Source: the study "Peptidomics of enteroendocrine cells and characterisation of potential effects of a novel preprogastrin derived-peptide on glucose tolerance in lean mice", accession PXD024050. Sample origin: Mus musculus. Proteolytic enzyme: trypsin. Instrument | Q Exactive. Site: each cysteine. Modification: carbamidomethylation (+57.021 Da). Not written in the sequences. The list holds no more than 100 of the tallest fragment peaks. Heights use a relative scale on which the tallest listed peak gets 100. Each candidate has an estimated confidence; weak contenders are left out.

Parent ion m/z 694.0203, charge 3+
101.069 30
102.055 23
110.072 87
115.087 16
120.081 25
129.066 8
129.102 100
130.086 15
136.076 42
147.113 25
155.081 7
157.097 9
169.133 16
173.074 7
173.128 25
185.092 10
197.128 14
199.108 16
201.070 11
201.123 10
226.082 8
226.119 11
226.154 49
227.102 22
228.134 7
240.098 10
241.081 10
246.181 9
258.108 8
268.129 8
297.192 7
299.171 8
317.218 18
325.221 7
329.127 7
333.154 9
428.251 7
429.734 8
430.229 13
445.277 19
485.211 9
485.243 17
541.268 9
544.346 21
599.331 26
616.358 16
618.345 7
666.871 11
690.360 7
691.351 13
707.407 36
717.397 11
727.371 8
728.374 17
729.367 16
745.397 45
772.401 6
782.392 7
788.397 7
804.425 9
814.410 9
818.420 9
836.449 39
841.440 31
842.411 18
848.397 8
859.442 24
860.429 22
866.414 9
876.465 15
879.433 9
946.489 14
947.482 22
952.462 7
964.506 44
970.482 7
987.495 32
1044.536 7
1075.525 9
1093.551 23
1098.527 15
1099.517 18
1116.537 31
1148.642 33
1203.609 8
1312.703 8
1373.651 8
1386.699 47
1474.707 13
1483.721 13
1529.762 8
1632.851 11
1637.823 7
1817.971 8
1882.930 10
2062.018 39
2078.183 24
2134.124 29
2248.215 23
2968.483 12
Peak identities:
147.113,y1+
246.181,y2+
317.218,y3+
445.277,y4+
544.346,y5+
707.407,y6+
836.449,y7+
964.506,y8+
1093.551,y9+
616.358,b5+
745.397,b6+
859.442,b7+
430.229,b7++
987.495,b8+
1116.537,b9+
1373.651,b11+
129.102,y1-H2O+
130.086,y1-NH3+
428.251,y4-NH3+
946.489,y8-H2O+
947.482,y8-NH3+
1203.609,y10-H2O+
599.331,b5-NH3+
728.374,b6-NH3+
841.440,b7-H2O+
842.411,b7-NH3+
970.482,b8-NH3+
485.243,b8-H2O++
1098.527,b9-H2O+
1099.517,b9-NH3+
101.069,a1+
228.134,internal VQ
240.098,internal QE-H2O
258.108,internal QE
299.171,internal VQA
102.055,imm. E
120.081,imm. F
136.076,imm. Y
Peptide matches:
1. QARFLENQEQEYVQAVK | secure, 99%
Modifications: none | Elemental formula: C91H142N26O30 | Error: +0.3 ppm | Backbone bonds with an ion: 12 of 16 | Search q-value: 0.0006 | Observed mass: 2079.039 Da